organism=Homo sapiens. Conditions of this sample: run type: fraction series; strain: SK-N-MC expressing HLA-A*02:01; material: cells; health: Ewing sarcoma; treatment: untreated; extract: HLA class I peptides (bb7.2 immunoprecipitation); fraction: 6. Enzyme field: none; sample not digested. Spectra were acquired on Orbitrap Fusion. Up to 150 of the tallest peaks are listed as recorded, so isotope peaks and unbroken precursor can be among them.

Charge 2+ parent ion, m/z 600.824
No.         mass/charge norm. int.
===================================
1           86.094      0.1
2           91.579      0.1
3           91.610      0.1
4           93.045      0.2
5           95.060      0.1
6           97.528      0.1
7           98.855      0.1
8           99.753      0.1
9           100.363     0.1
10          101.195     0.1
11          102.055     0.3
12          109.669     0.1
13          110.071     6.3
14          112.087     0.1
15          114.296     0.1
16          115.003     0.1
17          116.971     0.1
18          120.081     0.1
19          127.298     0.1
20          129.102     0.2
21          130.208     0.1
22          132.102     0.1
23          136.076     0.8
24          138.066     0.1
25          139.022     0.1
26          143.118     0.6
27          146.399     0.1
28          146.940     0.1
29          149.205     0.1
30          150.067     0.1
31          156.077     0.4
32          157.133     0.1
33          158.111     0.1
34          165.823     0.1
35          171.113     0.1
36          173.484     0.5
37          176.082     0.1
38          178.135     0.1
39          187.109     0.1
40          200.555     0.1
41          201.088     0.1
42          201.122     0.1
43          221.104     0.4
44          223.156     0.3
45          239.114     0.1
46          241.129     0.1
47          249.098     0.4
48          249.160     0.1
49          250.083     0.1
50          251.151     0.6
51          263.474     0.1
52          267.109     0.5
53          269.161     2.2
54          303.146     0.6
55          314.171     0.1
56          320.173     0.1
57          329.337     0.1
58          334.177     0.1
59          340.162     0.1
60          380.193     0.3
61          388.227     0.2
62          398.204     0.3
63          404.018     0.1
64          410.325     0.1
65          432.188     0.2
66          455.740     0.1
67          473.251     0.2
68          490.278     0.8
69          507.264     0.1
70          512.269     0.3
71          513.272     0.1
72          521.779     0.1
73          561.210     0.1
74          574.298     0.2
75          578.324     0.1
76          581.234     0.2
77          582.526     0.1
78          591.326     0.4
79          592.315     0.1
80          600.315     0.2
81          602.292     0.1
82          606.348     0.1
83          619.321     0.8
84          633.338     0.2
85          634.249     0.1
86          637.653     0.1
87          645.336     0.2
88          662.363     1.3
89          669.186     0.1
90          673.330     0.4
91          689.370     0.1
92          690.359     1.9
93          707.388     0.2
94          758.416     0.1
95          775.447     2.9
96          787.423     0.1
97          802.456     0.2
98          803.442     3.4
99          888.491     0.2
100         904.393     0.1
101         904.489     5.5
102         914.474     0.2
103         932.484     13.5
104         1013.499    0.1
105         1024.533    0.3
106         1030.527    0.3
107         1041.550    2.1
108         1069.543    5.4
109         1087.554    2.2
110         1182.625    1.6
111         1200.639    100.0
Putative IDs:
1. GLYREALEHL (good)
Calculated mass: 1199.6299 Da; Share of listed intensity explained: 91%; Bond coverage: 8 of 9; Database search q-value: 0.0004; Organism: Homo sapiens; Observed mass: 1199.633 Da; Order taken from the database: G1-L2
Explained peaks:
ion	m/z
y1	132.102
y2	269.161
y3	398.204
y8	1030.527
b2	171.113
b3	334.177
b4	490.278
b5	619.321
b6	690.359
b7	803.442
b8	932.484
b9	1069.543
y2-H2O	251.151
y3-H2O	380.193
y8-NH3	1013.499
b4-NH3	473.251
b6-NH3	673.330
b8-H2O	914.474
a2	143.118
a5	591.326
a6	662.363
a7	775.447
a8	904.489
a9	1041.550
parent-NH3++	592.315
parent	1200.639
int EAL	314.171
imm L/I	86.094
imm E	102.055
imm H	110.071
imm R-NH3	112.087
imm Y	136.076